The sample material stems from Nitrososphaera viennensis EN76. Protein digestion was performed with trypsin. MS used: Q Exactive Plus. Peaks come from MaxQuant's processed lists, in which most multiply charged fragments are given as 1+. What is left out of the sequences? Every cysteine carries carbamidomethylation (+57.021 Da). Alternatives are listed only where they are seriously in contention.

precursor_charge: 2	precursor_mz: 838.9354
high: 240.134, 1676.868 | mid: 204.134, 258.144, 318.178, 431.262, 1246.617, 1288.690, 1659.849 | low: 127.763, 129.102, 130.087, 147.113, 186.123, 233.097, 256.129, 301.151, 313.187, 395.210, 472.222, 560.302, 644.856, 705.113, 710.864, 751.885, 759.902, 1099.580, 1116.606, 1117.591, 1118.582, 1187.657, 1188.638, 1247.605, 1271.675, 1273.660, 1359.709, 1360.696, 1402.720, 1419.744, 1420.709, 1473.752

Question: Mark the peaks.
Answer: 1676.868 [precursor], 240.134 [b3-H2O], 318.178 [y3], 204.134 [y2], 1246.617 [b12], 1288.690 [y12], 258.144 [b3], 431.262 [y4], 301.151 [y3-NH3], 1116.606 [y10], 147.113 [y1], 129.102 [y1-H2O], 1419.744 [y13], 1473.752 [b14], 1187.657 [y11], 759.902 [y14++], 130.087 [y1-NH3], 1271.675 [y12-NH3], 1359.709 [b13], 560.302 [y5], 1402.720 [y13-NH3], 1099.580 [y10-NH3], 186.123 [y2-H2O], 644.856 [y12++], 233.097 [int MT], 472.222 [b5-H2O]

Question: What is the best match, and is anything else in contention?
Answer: GTVMTASERLAELNGK, 99%

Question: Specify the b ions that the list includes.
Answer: b3, b12, b13 and b14.

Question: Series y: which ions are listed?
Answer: y1, y2, y3, y4, y5, y10, y11, y12, y13 and y14.

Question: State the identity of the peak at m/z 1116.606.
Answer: m/z: 1116.606 | Ion: y10 | Description: the last 10 residues (SERLAELNGK), charge 1+

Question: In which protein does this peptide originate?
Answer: Uncharacterized protein (NVIE_026960, A0A060HND6), residues 104 to 119.